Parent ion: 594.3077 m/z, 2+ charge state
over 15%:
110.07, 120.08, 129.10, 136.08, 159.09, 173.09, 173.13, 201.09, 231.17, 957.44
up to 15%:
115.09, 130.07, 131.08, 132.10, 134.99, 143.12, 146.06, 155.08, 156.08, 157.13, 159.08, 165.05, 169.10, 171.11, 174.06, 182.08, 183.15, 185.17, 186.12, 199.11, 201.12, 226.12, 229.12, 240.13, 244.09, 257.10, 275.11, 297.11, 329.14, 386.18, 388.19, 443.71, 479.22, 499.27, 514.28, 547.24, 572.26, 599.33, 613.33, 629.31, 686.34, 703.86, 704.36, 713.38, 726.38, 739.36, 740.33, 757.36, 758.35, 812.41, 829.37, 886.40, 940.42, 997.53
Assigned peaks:
132.10,y1
159.09,immonium W
173.09,a2
201.09,b2
231.17,y2
329.14,b3
386.18,internal WQA
443.71,b7^2
479.22,b8^2
514.28,internal KWQA
572.26,b5
740.33,b6-18
758.35,b6
886.40,b7
940.42,b8-17
957.44,b8
Candidates:
  AEQDKWQAVL [99%]
Modified residues: none | Elemental formula: C53H82N14O17 | Mass error: +2.2 ppm | Explained intensity: 28% | Protein: Protein Niban 2 (NIBAN2, Q96TA1) | Position in protein: 178-187 | Taxon: Homo sapiens | Precursor neutral mass: 1186.601 Da | Order not shown by the fragments: A1-E2, D4-K5

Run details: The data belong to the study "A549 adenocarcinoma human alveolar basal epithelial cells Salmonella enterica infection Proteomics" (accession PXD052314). Species listed for the study: Escherichia coli and Homo sapiens. A549 cells infected with Salmonella enterica; MAPP proteasome-peptide isolation, proteasome pull-down and whole-cell extract; trypsin digestion for shotgun; label-free LC-MS/MS on Orbitrap Exploris 480. Was there a digestion step? No, the peptides were measured without protease treatment. Spectra were recorded on Orbitrap Exploris 480 using HCD fragmentation.